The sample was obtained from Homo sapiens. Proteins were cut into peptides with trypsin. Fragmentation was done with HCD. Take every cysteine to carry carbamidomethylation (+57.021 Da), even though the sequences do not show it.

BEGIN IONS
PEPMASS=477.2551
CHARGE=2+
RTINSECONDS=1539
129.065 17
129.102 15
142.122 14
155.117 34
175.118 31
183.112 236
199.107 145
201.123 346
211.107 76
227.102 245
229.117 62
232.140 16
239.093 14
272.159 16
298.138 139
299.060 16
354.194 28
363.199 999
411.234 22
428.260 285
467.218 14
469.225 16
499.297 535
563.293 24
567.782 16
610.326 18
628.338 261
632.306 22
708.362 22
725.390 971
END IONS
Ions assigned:
* 175.118 = y1 +R
* 232.140 = y2 +G
* 428.260 = y4 +PV
* 499.297 = y5 +A
* 628.338 = y6 +E
* 725.390 = y7 +P
* 363.199 = y7²⁺
* 229.117 = b2 +[Acetyl]-SV
* 411.234 = y4-NH3
* 610.326 = y6-H2O
* 708.362 = y7-NH3
* 354.194 = y7-H2O²⁺
* 211.107 = b2-H2O
* 201.123 = a2
* 199.107 = int PE-CO
* 227.102 = int PE
* 298.138 = int PEA
First choice: [Acetyl]-SVPEAPVGR
Estimated probability: 99%
Monoisotopic mass: 952.4978 Da
Protein match: Immunoglobulin superfamily member 8 (IGSF8, Q969P0)
Species: Homo sapiens